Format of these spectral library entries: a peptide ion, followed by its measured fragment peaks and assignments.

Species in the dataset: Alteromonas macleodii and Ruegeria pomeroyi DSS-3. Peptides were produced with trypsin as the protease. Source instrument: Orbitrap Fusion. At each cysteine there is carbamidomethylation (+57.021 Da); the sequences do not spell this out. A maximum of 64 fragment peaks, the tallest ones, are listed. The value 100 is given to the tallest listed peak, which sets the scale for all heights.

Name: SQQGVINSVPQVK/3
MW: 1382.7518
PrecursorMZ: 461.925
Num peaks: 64
157.133 6
159.113 4
175.119 14
181.061 6
184.072 5 NS-H2O internal
186.087 6 QG internal
187.144 42
197.129 5 VP internal
198.123 7 PQ-CO internal
202.083 5 NS internal
215.139 9
216.098 20 b(2)
218.150 5
226.118 55 PQ internal
228.135 7 IN internal
233.128 5
236.150 5 y(4)²⁺
240.134 4
246.181 17 y(2)
257.161 5
260.106 4
265.117 7
268.129 4
275.208 5
280.170 4
285.155 13 QGV internal
286.154 4
289.177 6
292.165 4
293.113 6
297.119 5
297.156 5
325.187 26 VPQ internal
342.141 4
344.157 6 b(3)
356.229 5 y(3)-H2O
357.212 8 y(3)-NH3
374.239 5 y(3)
384.150 5 b(4)-NH3
389.212 5
401.178 10 b(4)
417.247 8
436.256 4
438.273 4
447.187 5
465.210 5
471.293 100 y(4)
482.237 7 b(5)-H2O
483.221 7 b(5)-NH3
496.240 4
500.246 19 b(5)
517.297 7
546.288 9
551.354 4
570.363 6 y(5)
613.331 4 b(6)
630.357 6
657.393 8 y(6)
680.375 7
709.351 44
771.436 8 y(7)
777.426 4
811.438 4
901.442 8
Assignment confidence: 99%

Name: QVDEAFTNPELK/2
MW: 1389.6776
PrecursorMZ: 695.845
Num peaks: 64
155.118 10
175.090 4
182.129 39
183.113 76
185.055 7
199.107 9 PE-CO internal
200.139 86 a(2)
201.087 4 EA internal
210.123 19 b(2)-H2O
211.107 26 b(2)-NH3
212.102 7 NP internal
216.097 6 TN internal
217.082 8 DE-CO internal
227.102 32 PE internal
228.134 18 b(2)
242.186 7 y(2)-H2O
245.076 73 DE internal
249.123 4 FT internal
260.196 43 y(2)
270.108 4
298.103 4 DEA-H2O internal
316.113 34 DEA internal
325.150 23 b(3)-H2O
326.133 33 b(3)-NH3
340.186 22 PEL internal
341.145 8 NPE internal
343.161 5 b(3)
363.165 5 FTN internal
371.229 5 y(3)-H2O
389.238 4 y(3)
427.182 7
437.161 7
442.193 7 TNPE internal
450.272 4
454.187 12
455.176 24 b(4)-NH3
463.182 4 DEAF internal
468.284 6 y(4)-H2O
471.254 4
480.209 6
486.292 100 y(4)
508.203 5
525.230 13 b(5)-H2O
526.216 14 b(5)-NH3
555.276 4
583.309 7 y(5)-NH3
589.261 5
600.335 24 y(5)
660.277 3
672.296 9 b(6)-H2O
686.839 27 precursor-H2O²⁺
701.381 45 y(6)
755.334 5
773.349 6 b(7)-H2O
830.439 3 y(7)-H2O
848.450 55 y(7)
869.373 4
887.387 22 b(8)-H2O
919.487 39 y(8)
1030.517 4 y(9)-H2O
1048.530 13 y(9)
1113.482 13 b(10)-H2O
1163.556 53 y(10)
1262.624 5 y(11)
Assignment confidence: 99%